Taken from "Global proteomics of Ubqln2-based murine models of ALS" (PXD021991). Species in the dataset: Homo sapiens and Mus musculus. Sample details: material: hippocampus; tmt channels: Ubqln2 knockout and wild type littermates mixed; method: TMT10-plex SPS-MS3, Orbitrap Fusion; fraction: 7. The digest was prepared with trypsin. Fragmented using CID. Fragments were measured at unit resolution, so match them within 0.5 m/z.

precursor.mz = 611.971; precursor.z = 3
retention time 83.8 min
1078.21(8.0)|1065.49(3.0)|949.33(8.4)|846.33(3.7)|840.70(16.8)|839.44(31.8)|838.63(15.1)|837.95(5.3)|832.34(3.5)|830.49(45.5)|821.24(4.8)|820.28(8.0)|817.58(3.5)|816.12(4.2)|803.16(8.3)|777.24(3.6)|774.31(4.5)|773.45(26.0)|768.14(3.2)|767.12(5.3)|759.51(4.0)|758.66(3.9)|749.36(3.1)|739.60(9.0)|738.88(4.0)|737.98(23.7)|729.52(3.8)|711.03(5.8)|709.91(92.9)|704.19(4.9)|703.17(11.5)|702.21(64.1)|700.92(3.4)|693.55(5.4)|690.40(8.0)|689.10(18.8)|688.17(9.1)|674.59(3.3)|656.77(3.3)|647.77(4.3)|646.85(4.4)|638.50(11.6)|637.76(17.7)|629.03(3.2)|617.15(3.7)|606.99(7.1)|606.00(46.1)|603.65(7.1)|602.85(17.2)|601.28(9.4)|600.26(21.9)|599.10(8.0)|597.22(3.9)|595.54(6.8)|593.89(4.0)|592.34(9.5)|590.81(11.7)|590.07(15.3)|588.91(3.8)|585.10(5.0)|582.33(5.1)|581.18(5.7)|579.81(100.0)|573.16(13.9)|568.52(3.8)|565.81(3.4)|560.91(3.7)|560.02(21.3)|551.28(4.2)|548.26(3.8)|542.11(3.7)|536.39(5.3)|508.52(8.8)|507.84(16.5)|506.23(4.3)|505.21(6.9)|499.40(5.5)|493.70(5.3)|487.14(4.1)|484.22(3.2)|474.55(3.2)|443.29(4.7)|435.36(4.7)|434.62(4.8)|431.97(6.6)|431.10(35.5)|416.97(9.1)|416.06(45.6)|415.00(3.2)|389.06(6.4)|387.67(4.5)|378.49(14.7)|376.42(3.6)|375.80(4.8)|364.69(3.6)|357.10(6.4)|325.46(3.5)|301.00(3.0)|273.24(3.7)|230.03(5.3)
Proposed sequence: [TMT6plex]-ADALREEMEEAANR
Probability: 99%
Other possibilities: none in contention
PTMs: a TMT 6/10/11-plex tag on the N-terminus | Backbone bonds with an ion: 13 of 13 | Order not fixed by the main ion series: none
Identified fragments: {"431.10": "y4", "560.02": "y5", "689.10": "y6", "820.28": "y7", "949.33": "y8", "1078.21": "y9", "709.91": "y12 2+", "301.00": "b1", "416.06": "b2", "487.14": "b3", "600.26": "b4", "378.49": "b5 2+", "507.84": "b7 2+", "573.16": "b8 2+", "637.76": "b9 2+", "702.21": "b10 2+", "737.98": "b11 2+", "773.45": "b12 2+", "830.49": "b13 2+", "542.11": "y5-H2O", "803.16": "y7-NH3", "606.00": "precursor-H2O 3+", "416.97": "b2 M+1", "431.97": "y4 M+1", "560.91": "y5 M+1", "601.28": "b4 M+1"}